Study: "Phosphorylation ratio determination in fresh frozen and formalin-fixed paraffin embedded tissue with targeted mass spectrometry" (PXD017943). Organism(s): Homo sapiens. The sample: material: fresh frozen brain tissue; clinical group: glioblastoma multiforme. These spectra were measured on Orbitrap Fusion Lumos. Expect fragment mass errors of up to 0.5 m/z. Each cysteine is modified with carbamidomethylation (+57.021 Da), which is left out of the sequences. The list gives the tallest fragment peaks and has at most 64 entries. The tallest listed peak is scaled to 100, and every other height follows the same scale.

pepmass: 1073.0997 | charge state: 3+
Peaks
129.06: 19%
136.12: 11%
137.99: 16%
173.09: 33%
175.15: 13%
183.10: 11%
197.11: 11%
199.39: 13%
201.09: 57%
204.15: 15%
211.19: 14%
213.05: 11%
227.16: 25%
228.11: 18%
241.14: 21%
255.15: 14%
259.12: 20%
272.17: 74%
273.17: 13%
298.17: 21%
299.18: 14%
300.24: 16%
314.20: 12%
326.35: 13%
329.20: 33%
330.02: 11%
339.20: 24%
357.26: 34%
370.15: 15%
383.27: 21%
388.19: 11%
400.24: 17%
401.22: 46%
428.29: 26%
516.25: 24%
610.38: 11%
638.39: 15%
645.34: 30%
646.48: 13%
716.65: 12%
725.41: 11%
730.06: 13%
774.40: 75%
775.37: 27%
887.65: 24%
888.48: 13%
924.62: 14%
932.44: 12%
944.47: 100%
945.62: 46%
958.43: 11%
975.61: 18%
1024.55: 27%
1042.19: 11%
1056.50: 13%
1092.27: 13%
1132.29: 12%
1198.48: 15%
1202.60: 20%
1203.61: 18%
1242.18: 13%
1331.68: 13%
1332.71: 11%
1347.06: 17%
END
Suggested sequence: AEVGAPLSPDHS[+79.9663]EEEEEEEEGLEEDEPR - moderate, 80%; alternatively AEVGAPLS[+79.9663]PDHSEEEEEEEEGLEEDEPR - very weak, 15%
Localization is not certain.
Assigned peaks (top candidate):
a2	173.09
y1	175.15
b2-H2O	183.10
b2	201.09
y2-NH3	255.15
y2 or a3	272.17
b3	300.24
a4	329.20
b4-H2O	339.20
b4	357.26
y3-H2O	383.27
a5	400.24
y3	401.22
b5	428.29
y4	516.25
a7	610.38
b7	638.39
y5	645.34
y5 isotope	646.48
b8	725.41
y6	774.40
y6 isotope	775.37
y15++	924.62
y8	944.47
y8 isotope	945.62
y9-NH3 or b11-H2O	1056.50
y19++	1198.48
y10	1202.60
y10 isotope	1203.61
y11	1331.68
y11 isotope	1332.71
y22++	1347.06